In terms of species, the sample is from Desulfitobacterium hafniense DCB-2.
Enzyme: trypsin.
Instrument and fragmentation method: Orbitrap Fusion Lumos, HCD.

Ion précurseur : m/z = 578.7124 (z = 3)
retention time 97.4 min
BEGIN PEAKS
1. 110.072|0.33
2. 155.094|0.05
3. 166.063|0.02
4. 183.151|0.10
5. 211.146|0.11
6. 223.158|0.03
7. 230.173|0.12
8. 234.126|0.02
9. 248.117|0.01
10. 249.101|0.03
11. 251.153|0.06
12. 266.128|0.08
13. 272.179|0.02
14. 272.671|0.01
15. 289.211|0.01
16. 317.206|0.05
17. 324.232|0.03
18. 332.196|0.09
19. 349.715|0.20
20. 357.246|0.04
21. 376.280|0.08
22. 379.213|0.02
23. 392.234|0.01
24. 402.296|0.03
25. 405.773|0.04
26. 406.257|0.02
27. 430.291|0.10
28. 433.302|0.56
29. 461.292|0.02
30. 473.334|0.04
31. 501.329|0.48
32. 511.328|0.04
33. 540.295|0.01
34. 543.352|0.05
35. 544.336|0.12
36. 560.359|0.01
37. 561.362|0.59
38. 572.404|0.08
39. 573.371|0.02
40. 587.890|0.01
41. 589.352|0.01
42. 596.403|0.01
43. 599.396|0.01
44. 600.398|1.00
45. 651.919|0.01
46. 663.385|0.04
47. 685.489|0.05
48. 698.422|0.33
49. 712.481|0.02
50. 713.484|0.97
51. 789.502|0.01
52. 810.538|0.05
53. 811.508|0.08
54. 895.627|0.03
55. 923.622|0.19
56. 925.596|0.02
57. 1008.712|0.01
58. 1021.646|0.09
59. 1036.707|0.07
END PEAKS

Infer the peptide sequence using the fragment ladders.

The precursor appears at m/z 578.7124 with charge 3+; its neutral mass is 1733.115 Da.

y ions in order from the C-terminus, measured from water plus a proton (19.018):
y1 376.280: +357.262 = K(+229.16)
y2 433.302: +57.022 = G
y3 561.362: +128.060 = Q
y4 698.422: +137.060 = H
y5 811.508: +113.086 = L/I
y7 1021.646: +210.138 = a gap that may be L/I + P (this step gives no order)
MH+ minus the last y ion: 712.48 = unidentified residues

b-ion ladder, read starting at the N-terminus, from a single proton (1.007):
b1 317.206: +316.199 = S with the terminal +229.16
b2 430.291: +113.085 = L/I
b3 501.329: +71.038 = A
b4 600.398: +99.069 = V
b5 713.484: +113.086 = L/I
b6 810.538: +97.054 = P
b7 923.622: +113.084 = L/I
b8 1036.707: +113.085 = L/I

For the matched peptide, [TMT6plex]-SLAVIPLLHQGK[TMT6plex], the calculated mass is 1733.097 Da. These steps cannot tell L from I.

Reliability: 99%
Peak identities: 110.072 = immonium H, 183.151 = internal IP-CO, 211.146 = internal IP, 223.158 = internal LH-CO, 230.173 = intact tag, 251.153 = internal LH, 266.128 = internal HQ, 272.671 = y3-NH3(2+), 289.211 = a1, 317.206 = b1, 324.232 = internal IPL, 349.715 = y4(2+), 376.280 = y1, 379.213 = internal LHQ, 402.296 = a2, 406.257 = y5(2+), 430.291 = b2, 433.302 = y2, 461.292 = internal PLLH, 473.334 = a3, 501.329 = b3, 511.328 = y7(2+), 543.352 = y3-H2O, 544.336 = y3-NH3, 561.362 = y3, 572.404 = a4, 589.352 = internal PLLHQ, 600.398 = b4, 685.489 = a5, 698.422 = y4, 713.484 = b5, 810.538 = b6, 811.508 = y5, 895.627 = a7, 923.622 = b7, 1008.712 = a8, 1021.646 = y7, 1036.707 = b8